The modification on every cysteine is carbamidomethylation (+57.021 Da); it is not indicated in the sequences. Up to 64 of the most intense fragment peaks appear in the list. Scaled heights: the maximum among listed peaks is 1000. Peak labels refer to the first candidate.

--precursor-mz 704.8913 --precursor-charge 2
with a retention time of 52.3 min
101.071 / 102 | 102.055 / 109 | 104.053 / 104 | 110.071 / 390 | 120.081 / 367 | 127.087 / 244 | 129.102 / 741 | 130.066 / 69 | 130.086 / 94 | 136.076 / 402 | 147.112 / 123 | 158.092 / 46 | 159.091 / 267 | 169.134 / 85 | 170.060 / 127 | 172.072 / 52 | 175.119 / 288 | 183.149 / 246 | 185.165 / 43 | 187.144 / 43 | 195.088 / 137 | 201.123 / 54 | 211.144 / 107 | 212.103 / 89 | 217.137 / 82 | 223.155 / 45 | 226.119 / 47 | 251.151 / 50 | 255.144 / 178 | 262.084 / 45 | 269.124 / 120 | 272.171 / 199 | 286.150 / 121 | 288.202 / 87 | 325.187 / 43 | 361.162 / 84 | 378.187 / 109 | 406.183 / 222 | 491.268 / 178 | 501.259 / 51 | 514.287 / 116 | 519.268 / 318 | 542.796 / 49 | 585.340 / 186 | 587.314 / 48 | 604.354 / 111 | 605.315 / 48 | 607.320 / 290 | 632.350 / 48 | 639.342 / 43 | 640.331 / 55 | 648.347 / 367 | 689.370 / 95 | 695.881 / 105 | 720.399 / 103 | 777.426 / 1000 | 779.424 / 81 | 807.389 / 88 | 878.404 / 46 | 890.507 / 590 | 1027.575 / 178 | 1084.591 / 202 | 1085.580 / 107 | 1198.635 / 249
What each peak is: 175.119: y(1) +R, 272.171: y(2) +P, 607.320: y(5) +SFT, 720.399: y(6) +I, 777.426: y(7) +G, 890.507: y(8) +L, 1027.575: y(9) +H, 514.287: y(9)(2+), 1084.591: y(10) +G, 542.796: y(10)(2+), 1198.635: y(11) +N, 648.347: y(12)(2+) +P, 211.144: b(2) +LP, 325.187: b(3) +N, 519.268: b(5) +GH, 632.350: b(6) +L, 689.370: b(7) +G, 158.092: y(1)-NH3, 255.144: y(2)-NH3, 639.342: y(12)-H2O(2+), 501.259: b(5)-H2O, 183.149: a(2), 604.354: a(6), 695.881: parent-H2O(2+), 172.072: NG internal, 195.088: GH internal, 201.123: IS internal, 212.103: PN internal, 223.155: HL-CO internal, 251.151: HL internal, 269.124: PNG internal, 406.183: PNGH internal, 110.071: H immonium, 120.081: F immonium
Sequences that fit:
1) LPNGHLGISFTPR	99%
Formula: C64H101N19O17; Precursor error: +4.1 ppm; Bonds covered: 10 of 12; Organism: Dreissena polymorpha

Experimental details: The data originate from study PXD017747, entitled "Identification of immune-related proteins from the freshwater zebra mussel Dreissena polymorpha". In terms of species, the sample is from Dreissena polymorpha. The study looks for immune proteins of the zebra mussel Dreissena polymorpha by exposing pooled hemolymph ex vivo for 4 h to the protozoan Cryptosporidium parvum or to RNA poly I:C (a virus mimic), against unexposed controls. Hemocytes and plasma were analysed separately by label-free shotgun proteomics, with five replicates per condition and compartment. Digestion: trypsin. Which instrument? Q Exactive HF.